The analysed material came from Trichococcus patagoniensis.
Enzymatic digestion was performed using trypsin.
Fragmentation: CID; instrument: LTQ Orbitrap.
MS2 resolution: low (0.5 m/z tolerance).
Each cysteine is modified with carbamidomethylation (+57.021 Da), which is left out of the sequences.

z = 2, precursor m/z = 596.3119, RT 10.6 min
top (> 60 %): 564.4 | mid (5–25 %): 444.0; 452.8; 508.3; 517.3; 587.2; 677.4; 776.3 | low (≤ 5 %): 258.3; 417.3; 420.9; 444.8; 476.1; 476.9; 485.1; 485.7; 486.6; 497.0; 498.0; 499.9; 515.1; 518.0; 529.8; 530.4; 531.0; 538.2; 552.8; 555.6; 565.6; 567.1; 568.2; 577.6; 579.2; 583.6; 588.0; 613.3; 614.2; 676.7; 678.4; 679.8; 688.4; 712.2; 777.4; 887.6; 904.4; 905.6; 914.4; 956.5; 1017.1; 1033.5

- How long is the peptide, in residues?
  The peptide is 10 residues long.

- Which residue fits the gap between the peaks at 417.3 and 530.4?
  The distance between the peaks is 113.1, which fits the residue mass of leucine or isoleucine (L/I), 113.1.

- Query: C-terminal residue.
  It is arginine (R).

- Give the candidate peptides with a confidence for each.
  SAEQVM(ox)INKR, probability 99%

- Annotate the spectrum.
  417.3 (y_3); 452.8 (y_7++); 508.3 (y_8-H2O++); 515.1 (b_5); 517.3 (y_8++); 530.4 (y_4); 552.8 (y_9++); 587.2 (p-H2O++); 677.4 (y_5); 678.4 (y_5 M+1); 776.3 (y_6); 777.4 (y_6 M+1); 904.4 (y_7)